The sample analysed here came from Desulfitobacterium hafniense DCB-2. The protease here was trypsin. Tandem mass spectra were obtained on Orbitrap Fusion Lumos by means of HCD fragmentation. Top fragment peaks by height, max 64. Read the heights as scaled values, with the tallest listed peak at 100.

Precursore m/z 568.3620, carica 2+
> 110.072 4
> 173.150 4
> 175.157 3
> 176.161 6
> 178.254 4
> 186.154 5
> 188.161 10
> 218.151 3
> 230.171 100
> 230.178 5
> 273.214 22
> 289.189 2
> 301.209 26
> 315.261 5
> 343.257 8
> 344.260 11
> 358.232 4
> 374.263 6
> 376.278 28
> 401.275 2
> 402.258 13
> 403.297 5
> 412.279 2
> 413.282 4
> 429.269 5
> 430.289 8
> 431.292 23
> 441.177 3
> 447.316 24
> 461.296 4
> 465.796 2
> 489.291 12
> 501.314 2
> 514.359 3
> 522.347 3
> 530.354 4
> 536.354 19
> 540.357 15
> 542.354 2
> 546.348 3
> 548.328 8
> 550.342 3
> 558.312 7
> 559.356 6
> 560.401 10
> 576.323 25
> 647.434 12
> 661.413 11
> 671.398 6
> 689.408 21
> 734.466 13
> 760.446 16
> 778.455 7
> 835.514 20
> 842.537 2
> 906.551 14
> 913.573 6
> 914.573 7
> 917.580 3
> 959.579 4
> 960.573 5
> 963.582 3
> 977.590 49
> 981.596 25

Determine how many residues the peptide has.
7 residues long.

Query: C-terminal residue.
The residue is lysine (K).

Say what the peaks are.
| m/z | ion |
|---|---|
| 376.278 | y1 +K[TMT6plex] |
| 447.316 | y2 +A |
| 560.401 | y3 +L |
| 647.434 | y4 +S |
| 734.466 | y5 +S |
| 835.514 | y6 +T |
| 301.209 | b1 +[TMT6plex]-A |
| 402.258 | b2 +T |
| 489.291 | b3 +S |
| 576.323 | b4 +S |
| 689.408 | b5 +L |
| 760.446 | b6 +A |
| 430.289 | y2-NH3 |
| 558.312 | b4-H2O |
| 671.398 | b5-H2O |
| 273.214 | a1 |
| 374.263 | a2 |
| 461.296 | a3 |
| 548.328 | a4 |
| 661.413 | a5 |
| 559.356 | p-H2O²⁺ |
| 230.171 | intact tag |

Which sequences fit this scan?
#1 [TMT6plex]-ATSSLAK[TMT6plex], 0.99

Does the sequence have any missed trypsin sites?
Count: 0.

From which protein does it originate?
aspartate kinase (Dhaf_3243, B8G1K9), residues 414 to 420.

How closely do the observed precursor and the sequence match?
We calculate m/z 568.3580, so the error is +7.1 ppm.